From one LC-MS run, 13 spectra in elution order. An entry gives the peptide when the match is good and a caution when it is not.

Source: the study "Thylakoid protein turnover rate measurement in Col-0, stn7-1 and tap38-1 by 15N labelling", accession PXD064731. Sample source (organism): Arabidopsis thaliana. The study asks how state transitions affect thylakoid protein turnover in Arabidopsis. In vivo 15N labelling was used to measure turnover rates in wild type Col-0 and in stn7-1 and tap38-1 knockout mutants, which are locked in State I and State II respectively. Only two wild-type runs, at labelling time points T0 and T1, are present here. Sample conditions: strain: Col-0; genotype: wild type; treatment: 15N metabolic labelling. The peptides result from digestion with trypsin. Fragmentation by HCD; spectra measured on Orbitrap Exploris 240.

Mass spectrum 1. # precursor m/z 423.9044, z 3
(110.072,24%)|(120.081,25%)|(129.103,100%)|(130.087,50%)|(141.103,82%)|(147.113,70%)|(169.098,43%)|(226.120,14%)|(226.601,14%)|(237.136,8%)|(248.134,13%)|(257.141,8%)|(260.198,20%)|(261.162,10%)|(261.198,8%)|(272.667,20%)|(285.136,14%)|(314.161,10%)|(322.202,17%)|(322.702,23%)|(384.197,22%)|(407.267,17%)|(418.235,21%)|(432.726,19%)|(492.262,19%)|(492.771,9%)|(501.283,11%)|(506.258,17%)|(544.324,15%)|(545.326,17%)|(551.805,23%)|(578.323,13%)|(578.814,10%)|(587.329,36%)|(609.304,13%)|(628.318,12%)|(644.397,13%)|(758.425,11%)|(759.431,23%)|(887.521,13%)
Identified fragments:
m/z 147.113: y1 +K
m/z 260.198: y2 +L
m/z 407.267: y3 +F
m/z 544.324: y4 +H
m/z 272.667: y4++
m/z 322.202: y5++ +V
m/z 758.425: y6 +D
m/z 169.098: b2 +PA
m/z 314.161: b6++
m/z 129.103: y1-H2O
m/z 130.087: y1-NH3
m/z 248.134: b5-NH3++
m/z 609.304: b6-H2O
m/z 141.103: a2
m/z 418.235: prec-NH3+++
m/z 237.136: int. VH
m/z 257.141: int. HF-CO
m/z 261.162: int. FL
m/z 285.136: int. HF
m/z 110.072: Imm-H
m/z 120.081: Imm-F
Hits:
1) PATNKDVHFLK - confident, 99%

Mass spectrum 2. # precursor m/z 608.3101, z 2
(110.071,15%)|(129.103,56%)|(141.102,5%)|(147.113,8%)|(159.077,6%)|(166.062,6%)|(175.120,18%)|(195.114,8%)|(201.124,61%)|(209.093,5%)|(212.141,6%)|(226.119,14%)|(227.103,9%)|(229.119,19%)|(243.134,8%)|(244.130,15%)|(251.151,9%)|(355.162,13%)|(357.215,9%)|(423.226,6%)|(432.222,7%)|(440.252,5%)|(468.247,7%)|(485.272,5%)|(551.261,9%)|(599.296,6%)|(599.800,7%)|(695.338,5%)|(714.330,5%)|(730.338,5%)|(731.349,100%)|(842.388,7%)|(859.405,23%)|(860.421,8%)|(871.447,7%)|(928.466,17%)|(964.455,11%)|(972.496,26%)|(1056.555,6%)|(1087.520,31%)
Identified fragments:
m/z 175.120: y1 +R
m/z 432.222: y3 +QE
m/z 731.349: y5 +PW[Oxidation]
m/z 859.405: y6 +Q
m/z 972.496: y7 +I
m/z 1087.520: y8 +D
m/z 244.130: b2 +KD
m/z 357.215: b3 +I
m/z 485.272: b4 +Q
m/z 714.330: y5-NH3
m/z 842.388: y6-NH3
m/z 226.119: b2-H2O
m/z 227.103: b2-NH3
m/z 468.247: b4-NH3
m/z 599.800: prec-NH3++
m/z 201.124: int. DI-CO
m/z 229.119: int. DI
Hits:
1) KDIQPW[Oxidation]QER - likely, 70%

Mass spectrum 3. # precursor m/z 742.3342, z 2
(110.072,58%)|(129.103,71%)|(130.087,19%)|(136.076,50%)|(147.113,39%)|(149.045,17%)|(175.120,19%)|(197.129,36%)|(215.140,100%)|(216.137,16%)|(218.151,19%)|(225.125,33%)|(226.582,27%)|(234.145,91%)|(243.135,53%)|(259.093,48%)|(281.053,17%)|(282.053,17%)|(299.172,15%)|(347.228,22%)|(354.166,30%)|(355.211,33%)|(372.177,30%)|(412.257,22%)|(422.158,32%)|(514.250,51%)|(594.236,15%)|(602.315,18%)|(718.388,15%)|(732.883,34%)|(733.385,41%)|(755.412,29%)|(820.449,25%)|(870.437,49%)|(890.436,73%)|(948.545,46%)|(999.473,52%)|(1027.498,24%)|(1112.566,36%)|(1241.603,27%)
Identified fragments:
m/z 175.120: y1 +R
m/z 718.388: y6
m/z 890.436: y8 +GD
m/z 1027.498: y9 +H
m/z 514.250: y9++
m/z 594.236: b5
m/z 110.072: Imm-H
Hits:
1) C[Pyro-carbamidomethyl]EALHGDISQSQR - unlikely, 35%

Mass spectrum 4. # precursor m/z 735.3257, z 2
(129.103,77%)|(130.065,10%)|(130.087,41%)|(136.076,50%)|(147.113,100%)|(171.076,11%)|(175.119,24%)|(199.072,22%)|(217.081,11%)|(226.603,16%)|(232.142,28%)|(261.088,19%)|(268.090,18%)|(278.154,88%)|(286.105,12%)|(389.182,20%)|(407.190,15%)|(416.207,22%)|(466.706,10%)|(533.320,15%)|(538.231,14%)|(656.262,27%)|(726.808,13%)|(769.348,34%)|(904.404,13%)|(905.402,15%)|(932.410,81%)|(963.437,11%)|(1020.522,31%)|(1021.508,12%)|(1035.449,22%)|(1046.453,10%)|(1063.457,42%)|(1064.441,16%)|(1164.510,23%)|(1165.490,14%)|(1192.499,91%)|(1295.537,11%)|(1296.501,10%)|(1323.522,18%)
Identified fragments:
m/z 147.113: y1 +K
m/z 278.154: y2 +M
m/z 407.190: y3 +E
m/z 538.231: y4 +M
m/z 656.262: b6
m/z 769.348: b7 +L
m/z 932.410: b8 +Y
m/z 466.706: b8++
m/z 1063.457: b9 +M
m/z 1192.499: b10 +E
m/z 1323.522: b11 +M
m/z 129.103: y1-H2O
m/z 130.087: y1-NH3
m/z 389.182: y3-H2O
m/z 1035.449: a9
m/z 1295.537: a11
m/z 726.808: prec-NH3++
m/z 261.088: int. ME
m/z 136.076: Imm-Y
Hits:
1) TREGN[Ammonia-loss]DLYMEMK - likely, 65%

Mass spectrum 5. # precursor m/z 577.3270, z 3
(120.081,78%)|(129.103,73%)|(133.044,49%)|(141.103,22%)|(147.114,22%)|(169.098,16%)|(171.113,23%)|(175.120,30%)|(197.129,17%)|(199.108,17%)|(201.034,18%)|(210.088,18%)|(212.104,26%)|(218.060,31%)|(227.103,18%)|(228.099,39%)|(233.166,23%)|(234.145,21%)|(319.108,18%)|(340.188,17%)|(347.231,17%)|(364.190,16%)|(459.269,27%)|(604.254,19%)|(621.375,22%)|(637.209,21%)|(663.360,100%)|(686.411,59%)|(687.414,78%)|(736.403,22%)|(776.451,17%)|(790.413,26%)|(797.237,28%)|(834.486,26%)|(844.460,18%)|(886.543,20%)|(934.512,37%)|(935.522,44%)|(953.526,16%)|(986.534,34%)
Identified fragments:
m/z 175.120: y1 +R
m/z 459.269: y4 +AVN
m/z 663.360: y6 +GF
m/z 776.451: y7 +I
m/z 953.526: b9
m/z 935.522: b9-H2O
m/z 120.081: Imm-F
m/z 133.044: Imm-C(cam)
Hits:
1) KVPVVVGNC[Carbamidomethyl]IGFAVNR as its M+1 isotope - probable, 85%

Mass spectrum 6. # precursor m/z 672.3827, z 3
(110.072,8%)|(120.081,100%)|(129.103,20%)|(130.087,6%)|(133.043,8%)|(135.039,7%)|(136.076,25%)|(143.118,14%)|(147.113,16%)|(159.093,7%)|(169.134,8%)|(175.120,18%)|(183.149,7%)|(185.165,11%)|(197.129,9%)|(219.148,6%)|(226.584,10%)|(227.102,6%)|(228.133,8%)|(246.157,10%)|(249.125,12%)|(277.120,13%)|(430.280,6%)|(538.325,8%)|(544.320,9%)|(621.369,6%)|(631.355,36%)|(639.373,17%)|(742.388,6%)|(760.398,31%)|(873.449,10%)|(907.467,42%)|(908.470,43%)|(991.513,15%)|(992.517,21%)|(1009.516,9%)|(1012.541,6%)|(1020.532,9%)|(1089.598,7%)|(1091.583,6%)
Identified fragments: none
Hits: unidentified

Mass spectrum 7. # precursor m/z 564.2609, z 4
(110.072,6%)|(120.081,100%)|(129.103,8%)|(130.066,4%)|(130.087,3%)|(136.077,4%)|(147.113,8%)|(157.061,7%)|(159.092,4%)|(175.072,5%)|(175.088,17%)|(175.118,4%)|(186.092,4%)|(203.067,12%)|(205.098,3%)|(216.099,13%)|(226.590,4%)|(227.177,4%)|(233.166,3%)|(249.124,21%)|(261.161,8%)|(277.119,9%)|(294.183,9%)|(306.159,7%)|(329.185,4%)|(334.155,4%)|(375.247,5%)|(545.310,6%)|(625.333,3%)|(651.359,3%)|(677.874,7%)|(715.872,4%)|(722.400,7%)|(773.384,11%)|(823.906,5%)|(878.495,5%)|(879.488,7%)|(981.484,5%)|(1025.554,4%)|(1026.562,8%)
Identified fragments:
m/z 147.113: y1 +K
m/z 294.183: y2 +F
m/z 715.872: y12++
m/z 773.384: y13++ +N[Deamidated]
m/z 823.906: y14++ +T
m/z 277.119: b2 +FE
m/z 129.103: y1-H2O
m/z 130.087: y1-NH3
m/z 249.124: a2
m/z 175.072: int. SD-CO
m/z 203.067: int. SD
m/z 233.166: int. FL-CO
m/z 261.161: int. FL
m/z 110.072: Imm-H
m/z 120.081: Imm-F
Hits:
1) FESDETN[Deamidated]GTAHFLEHMIFK - probable, 90%

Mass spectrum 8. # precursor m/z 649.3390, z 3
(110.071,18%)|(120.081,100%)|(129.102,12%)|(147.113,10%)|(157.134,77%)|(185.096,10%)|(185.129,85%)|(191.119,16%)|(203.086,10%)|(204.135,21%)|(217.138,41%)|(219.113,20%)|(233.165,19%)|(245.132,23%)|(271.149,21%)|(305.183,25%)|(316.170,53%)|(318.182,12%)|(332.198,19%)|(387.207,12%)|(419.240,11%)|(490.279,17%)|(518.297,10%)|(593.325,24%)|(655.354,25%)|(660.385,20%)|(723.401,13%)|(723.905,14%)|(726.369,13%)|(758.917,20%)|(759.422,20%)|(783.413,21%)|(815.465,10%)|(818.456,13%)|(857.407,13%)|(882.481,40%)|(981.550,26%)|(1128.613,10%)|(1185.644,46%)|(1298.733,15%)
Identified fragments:
m/z 419.240: y3 +PFR
m/z 490.279: y4 +A
m/z 660.385: y6 +GI
m/z 818.456: y8 +GT
m/z 723.905: y14++
m/z 726.369: b7
m/z 857.407: b8 +M
m/z 120.081: Imm-F
Hits:
1) DPN[Deamidated]ATIIMLGTGTGIAPFR - likely, 80%

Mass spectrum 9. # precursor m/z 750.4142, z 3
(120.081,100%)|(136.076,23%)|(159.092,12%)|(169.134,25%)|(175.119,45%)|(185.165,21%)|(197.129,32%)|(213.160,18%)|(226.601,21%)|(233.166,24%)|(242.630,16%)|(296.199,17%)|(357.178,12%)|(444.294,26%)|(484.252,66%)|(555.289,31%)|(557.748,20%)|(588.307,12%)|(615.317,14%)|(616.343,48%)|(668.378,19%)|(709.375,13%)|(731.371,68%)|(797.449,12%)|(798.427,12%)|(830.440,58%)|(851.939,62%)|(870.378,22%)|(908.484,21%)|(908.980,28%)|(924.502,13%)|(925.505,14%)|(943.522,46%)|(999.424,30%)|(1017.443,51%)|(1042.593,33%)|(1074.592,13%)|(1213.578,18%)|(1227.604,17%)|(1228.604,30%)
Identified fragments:
m/z 175.119: y1 +R
m/z 484.252: y4 +PPD
m/z 242.630: y4++
m/z 555.289: y5 +A
m/z 668.378: y6 +L
m/z 1227.604: y11
m/z 357.178: b4
m/z 120.081: Imm-F
Hits:
1) GALN[Deamidated]VGAVLILPEGFELAPPDR - probable, 85%

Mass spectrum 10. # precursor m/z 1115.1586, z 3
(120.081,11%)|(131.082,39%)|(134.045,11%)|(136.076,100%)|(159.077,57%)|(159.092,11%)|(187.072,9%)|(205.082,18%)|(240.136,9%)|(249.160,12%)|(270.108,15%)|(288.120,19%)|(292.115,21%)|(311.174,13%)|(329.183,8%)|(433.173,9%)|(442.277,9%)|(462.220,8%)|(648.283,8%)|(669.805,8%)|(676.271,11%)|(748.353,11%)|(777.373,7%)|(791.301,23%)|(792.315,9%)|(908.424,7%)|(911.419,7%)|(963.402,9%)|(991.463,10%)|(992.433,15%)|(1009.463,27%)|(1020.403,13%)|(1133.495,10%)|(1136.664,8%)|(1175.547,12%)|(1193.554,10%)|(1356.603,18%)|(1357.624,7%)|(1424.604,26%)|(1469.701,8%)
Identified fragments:
m/z 134.045: y1 +D
m/z 205.082: y2 +A
m/z 292.115: y3 +S
m/z 462.220: y5 +GL
m/z 992.433: y10
m/z 1424.604: y14
m/z 908.424: b8
m/z 1009.463: b9 +T
m/z 1193.554: b11 +PS
m/z 1356.603: b12 +Y
m/z 1469.701: b13 +L
m/z 187.072: y2-H2O
m/z 991.463: b9-H2O
m/z 1175.547: b11-H2O
m/z 249.160: a2
m/z 131.082: int. TG-CO
m/z 159.077: int. TG
m/z 270.108: int. PGD
m/z 288.120: int. TGE
m/z 329.183: int. AGLS
m/z 433.173: int. YPGD
m/z 676.271: int. PGDYGW
m/z 120.081: Imm-F
m/z 136.076: Imm-Y
m/z 159.092: Imm-W
Hits:
1) YLGPFSENTPSYLTGEYPGDYGWDTAGLSAD - probable, 90%

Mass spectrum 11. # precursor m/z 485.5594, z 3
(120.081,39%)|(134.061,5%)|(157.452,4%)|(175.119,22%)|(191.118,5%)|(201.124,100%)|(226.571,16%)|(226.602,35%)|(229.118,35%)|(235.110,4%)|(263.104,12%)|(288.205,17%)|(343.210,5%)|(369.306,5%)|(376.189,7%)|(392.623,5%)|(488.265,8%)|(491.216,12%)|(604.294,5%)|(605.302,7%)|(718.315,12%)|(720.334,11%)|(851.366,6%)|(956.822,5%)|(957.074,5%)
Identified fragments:
m/z 175.119: y1 +R
m/z 288.205: y2 +L
m/z 605.302: y4 +DW[Oxidation]
m/z 720.334: y5 +D
m/z 851.366: y6 +M
m/z 229.118: b2 +DL
m/z 376.189: b3 +F
m/z 491.216: b4 +D
m/z 604.294: b5 +I
m/z 201.124: a2
m/z 235.110: int. FD-CO
m/z 263.104: int. FD
m/z 120.081: Imm-F
Hits:
1) DLFDIMDDW[Oxidation]LR - likely, 75%

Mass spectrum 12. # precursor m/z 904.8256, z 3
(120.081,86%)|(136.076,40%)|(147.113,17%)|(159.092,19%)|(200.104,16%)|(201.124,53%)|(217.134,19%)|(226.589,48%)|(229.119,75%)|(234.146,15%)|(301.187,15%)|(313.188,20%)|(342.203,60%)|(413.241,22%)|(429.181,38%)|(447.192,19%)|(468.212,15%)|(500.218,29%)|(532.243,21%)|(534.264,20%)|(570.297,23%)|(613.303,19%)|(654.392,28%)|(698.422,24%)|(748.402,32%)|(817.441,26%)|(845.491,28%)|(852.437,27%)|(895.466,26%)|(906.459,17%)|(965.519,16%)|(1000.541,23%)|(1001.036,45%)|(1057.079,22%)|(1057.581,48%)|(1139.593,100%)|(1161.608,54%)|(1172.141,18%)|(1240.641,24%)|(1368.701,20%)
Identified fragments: none
Hits: not identified

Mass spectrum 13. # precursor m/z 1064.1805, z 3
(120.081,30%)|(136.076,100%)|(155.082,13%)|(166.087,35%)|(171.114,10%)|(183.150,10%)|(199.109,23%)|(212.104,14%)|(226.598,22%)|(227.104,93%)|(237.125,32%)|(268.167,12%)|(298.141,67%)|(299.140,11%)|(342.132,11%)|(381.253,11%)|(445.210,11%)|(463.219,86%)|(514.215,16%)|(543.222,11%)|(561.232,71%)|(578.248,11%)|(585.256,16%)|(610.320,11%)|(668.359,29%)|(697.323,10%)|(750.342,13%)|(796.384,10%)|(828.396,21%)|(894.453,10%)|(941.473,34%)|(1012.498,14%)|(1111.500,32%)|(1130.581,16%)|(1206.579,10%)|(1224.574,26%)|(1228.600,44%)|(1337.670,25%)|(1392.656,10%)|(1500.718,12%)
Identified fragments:
m/z 166.087: y1 +F
m/z 237.125: y2 +A
m/z 463.219: y4 +PE
m/z 578.248: y5 +D
m/z 750.342: y7 +AT
m/z 1130.581: y11
m/z 1392.656: y13 +FD
m/z 171.114: b2 +VA
m/z 610.320: b7
m/z 796.384: b9 +GE
m/z 1111.500: b12 +AED
m/z 1224.574: b13 +L
m/z 1337.670: b14 +L
m/z 1500.718: b15 +Y
m/z 445.210: y4-H2O
m/z 1206.579: b13-H2O
m/z 155.082: int. GP
m/z 199.109: int. PE-CO
m/z 212.104: int. PGG
m/z 227.104: int. PE
m/z 268.167: int. GPL
m/z 298.141: int. PEA
m/z 342.132: int. DPE
m/z 381.253: int. PLGL
m/z 561.232: int. PGGSFD
m/z 120.081: Imm-F
m/z 136.076: Imm-Y
Hits:
1) VAGDGPLGEAEDLLYPGGSFDPLGLATDPEAF - probable, 90%